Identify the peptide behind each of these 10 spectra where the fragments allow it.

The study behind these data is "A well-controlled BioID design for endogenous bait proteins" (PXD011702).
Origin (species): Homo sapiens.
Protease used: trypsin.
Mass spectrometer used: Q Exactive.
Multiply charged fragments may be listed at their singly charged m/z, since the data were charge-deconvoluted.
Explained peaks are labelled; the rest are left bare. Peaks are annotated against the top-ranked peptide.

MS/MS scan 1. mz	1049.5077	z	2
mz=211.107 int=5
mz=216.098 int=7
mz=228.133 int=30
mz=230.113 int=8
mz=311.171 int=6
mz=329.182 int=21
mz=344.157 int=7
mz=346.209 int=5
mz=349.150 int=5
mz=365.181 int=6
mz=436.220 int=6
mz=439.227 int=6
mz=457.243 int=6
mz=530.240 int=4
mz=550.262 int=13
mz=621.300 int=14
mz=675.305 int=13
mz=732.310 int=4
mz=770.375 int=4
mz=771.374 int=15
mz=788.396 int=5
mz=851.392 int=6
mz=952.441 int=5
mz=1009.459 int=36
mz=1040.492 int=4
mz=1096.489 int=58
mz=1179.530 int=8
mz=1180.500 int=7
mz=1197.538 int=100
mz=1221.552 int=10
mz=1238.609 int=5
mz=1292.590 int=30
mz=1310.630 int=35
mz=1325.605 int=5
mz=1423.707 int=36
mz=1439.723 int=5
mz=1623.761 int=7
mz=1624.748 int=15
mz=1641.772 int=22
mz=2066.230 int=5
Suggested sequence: not identified

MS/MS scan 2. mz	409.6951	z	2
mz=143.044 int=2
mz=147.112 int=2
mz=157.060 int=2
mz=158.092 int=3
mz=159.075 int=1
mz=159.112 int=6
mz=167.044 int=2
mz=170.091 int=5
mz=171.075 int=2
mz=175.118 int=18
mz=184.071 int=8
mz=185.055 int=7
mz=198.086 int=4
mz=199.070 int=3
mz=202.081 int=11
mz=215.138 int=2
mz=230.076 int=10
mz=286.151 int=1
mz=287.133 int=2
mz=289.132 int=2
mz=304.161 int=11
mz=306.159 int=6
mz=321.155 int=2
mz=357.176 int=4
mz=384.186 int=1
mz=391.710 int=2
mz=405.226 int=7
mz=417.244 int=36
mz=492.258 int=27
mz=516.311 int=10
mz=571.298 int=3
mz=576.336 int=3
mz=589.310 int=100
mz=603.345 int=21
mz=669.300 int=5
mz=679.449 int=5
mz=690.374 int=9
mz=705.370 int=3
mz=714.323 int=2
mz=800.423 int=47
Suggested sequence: unidentified

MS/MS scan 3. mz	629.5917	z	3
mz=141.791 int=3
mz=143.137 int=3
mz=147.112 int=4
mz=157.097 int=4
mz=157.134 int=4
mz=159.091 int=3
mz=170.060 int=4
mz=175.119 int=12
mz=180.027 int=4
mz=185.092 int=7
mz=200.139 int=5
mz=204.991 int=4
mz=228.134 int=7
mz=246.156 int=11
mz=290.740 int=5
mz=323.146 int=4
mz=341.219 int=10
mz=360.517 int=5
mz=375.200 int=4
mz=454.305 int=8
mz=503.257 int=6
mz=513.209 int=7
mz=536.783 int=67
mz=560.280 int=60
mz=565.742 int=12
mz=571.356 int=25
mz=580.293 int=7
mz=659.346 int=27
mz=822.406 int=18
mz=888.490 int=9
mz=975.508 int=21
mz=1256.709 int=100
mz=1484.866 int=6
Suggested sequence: unidentified

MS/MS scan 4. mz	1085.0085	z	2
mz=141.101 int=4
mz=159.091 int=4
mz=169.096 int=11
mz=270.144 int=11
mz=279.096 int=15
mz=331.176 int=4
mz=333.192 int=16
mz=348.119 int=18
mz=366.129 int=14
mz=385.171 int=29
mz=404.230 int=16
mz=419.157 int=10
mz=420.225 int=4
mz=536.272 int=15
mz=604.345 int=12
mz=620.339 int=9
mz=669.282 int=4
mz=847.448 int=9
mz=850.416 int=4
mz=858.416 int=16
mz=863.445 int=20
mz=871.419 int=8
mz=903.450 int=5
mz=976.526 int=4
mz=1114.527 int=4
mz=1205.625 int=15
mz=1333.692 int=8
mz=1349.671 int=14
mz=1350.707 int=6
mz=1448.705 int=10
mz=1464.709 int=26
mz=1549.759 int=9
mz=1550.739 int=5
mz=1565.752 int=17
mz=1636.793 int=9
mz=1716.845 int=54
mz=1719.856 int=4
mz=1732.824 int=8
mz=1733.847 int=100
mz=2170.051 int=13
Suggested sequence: not identified

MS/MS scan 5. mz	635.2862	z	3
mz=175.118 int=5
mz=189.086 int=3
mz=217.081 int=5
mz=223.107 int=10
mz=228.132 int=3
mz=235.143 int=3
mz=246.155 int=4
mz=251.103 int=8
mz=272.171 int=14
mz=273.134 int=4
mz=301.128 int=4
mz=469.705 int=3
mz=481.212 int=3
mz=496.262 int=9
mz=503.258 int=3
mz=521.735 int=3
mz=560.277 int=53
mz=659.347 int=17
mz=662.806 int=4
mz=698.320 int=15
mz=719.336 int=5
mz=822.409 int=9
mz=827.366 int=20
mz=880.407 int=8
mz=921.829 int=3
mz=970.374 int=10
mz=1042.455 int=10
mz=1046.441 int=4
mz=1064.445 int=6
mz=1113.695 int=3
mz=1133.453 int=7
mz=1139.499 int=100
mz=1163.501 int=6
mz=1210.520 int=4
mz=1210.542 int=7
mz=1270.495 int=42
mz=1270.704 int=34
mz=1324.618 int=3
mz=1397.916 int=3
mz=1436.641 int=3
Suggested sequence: not identified

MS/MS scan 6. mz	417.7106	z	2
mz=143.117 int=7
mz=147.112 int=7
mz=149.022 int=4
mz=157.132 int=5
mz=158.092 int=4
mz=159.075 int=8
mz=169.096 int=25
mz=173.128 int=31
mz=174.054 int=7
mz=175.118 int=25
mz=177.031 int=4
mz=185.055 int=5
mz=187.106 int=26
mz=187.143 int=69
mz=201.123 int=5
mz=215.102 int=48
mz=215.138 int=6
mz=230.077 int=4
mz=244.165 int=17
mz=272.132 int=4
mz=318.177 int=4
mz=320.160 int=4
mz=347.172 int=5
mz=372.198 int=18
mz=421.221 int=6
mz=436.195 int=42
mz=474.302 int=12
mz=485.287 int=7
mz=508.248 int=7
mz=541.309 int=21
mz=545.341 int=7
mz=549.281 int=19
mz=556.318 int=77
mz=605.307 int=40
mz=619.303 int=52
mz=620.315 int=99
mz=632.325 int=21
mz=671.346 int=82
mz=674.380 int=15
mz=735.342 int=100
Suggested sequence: unidentified

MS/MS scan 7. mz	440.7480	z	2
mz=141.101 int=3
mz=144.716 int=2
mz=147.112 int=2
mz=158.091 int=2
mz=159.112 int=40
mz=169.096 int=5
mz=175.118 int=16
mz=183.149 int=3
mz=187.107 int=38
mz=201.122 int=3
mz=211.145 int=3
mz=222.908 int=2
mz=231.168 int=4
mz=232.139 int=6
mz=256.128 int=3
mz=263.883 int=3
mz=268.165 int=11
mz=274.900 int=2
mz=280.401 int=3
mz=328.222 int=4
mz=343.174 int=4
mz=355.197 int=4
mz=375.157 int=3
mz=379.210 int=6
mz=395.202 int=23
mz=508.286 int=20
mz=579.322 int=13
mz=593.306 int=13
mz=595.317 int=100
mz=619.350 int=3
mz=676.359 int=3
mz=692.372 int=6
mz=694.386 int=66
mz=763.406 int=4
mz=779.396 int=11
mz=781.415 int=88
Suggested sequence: no reliable match

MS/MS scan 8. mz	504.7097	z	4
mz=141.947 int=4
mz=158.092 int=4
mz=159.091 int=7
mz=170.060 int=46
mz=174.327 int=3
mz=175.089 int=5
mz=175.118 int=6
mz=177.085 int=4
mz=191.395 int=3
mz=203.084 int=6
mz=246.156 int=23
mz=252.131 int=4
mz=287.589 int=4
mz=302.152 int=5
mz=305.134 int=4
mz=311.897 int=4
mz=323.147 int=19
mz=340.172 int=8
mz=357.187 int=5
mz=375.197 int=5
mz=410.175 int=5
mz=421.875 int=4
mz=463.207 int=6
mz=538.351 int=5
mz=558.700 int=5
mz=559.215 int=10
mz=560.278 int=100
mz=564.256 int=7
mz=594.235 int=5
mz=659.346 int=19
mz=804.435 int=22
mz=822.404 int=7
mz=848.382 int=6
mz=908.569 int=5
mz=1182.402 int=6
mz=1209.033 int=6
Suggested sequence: unidentified

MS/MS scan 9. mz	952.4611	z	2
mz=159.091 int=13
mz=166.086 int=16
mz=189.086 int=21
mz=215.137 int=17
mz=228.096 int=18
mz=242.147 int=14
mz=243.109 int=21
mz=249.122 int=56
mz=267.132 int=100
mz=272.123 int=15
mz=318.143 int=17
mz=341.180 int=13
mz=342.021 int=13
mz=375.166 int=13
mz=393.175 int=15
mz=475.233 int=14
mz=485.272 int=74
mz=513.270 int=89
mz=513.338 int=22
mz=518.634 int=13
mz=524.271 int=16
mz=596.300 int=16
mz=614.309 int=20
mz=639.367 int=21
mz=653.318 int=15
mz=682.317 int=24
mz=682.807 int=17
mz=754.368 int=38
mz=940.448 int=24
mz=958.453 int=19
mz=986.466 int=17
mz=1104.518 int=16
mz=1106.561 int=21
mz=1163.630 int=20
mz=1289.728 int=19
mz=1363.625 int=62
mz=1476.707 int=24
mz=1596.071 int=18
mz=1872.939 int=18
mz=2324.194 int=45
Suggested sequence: no peptide assigned

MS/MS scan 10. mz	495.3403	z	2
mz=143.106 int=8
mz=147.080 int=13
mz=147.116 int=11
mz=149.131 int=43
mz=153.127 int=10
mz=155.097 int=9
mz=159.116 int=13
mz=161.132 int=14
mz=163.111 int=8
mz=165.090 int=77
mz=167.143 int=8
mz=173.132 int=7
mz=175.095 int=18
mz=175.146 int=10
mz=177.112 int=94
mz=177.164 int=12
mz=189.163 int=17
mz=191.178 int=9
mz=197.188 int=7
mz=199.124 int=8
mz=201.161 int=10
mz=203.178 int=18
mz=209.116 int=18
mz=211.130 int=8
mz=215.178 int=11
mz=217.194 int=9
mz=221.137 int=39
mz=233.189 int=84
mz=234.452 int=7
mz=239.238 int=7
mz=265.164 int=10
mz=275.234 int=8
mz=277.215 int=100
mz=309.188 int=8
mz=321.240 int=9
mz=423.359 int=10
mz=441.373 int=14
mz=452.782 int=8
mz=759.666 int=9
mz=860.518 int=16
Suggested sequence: none found